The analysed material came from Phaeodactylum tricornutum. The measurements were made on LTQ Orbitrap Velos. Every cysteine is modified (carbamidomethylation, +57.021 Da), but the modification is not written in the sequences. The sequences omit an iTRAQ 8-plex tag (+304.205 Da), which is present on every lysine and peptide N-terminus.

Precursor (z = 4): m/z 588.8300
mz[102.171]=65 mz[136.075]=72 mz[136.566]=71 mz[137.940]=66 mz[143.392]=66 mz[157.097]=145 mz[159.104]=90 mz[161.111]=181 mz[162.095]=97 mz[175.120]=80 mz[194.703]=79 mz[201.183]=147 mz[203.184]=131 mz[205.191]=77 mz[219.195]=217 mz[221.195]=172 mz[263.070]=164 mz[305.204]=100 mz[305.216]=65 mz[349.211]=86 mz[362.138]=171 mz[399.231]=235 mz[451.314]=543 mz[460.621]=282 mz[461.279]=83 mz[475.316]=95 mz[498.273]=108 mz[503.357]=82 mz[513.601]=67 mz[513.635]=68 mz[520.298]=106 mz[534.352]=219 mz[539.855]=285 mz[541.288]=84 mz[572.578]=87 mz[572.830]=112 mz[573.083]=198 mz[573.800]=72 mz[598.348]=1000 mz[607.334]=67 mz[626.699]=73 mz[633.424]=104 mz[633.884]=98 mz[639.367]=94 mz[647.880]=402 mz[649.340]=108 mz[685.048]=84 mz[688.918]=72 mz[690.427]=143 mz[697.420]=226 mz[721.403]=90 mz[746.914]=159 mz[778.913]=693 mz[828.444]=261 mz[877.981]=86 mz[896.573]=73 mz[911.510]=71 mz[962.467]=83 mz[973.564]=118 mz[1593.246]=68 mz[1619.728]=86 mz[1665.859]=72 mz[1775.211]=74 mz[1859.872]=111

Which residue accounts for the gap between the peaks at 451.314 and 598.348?
Gap of 147.034 observed, consistent with residue mass 147.035 for methionine (M) with oxidation.

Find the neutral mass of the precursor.
The m/z less the proton mass (1.00728), all multiplied by 4, is 2351.291 Da.

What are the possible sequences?
* TNENKVM[Oxidation]DVVM[Oxidation]K [confident]

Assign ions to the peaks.
- 305.216: whole tag
- 349.211: y_3²⁺
- 362.138: internal VM[Oxidation]D
- 451.314: y_1
- 520.298: b_2
- 534.352: y_2-CH4SO
- 572.830: prec-CH4SO⁴⁺
- 573.083: prec-CH4SO⁴⁺ M+1
- 598.348: y_2
- 633.424: y_3-CH4SO
- 639.367: b_6-NH3²⁺
- 647.880: b_6²⁺
- 649.340: b_3
- 697.420: y_3
- 721.403: b_7²⁺
- 778.913: b_8²⁺
- 828.444: b_9²⁺
- 877.981: b_10²⁺
- 911.510: y_5

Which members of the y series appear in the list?
y1, y2, y3 and y5.

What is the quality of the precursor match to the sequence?
Since the calculated m/z is 588.8312, the error works out to -2.0 ppm.

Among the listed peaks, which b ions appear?
b2, b3, b6, b7, b8, b9 and b10.